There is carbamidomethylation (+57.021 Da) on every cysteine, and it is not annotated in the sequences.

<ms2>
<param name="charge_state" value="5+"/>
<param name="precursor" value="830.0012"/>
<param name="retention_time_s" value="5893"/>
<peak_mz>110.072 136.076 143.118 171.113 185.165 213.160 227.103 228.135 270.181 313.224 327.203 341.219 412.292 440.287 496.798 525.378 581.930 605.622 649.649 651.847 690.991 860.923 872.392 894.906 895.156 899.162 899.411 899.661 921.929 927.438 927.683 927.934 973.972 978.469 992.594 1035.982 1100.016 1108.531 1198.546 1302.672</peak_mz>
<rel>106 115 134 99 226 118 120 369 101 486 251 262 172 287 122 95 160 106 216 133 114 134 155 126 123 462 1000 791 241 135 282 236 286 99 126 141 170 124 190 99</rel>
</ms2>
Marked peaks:
992.594 → y9
496.798 → y9(2+)
1108.531 → y18(2+)
1198.546 → y30(3+)
171.113 → b2 +LG
228.135 → b3 +G
341.219 → b4 +I
440.287 → b5 +V
1100.016 → y18-NH3(2+)
143.118 → a2
313.224 → a4
412.292 → a5
270.181 → int GIV
327.203 → int GGIV
110.072 → immonium H
136.076 → immonium Y
Suggested sequence: LGGIVLPNDGQCHLENNVYTMSHYYDYPSIAHLVQK
Confidence: 60%

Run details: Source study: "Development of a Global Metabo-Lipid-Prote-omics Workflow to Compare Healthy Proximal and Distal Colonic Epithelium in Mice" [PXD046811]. The biological source of the sample is Mus musculus. Recorded for this sample: genotype: wild type; health: healthy. Proteins were proteolysed with trypsin. Note that the data were acquired on Q Exactive HF-X with HCD fragmentation.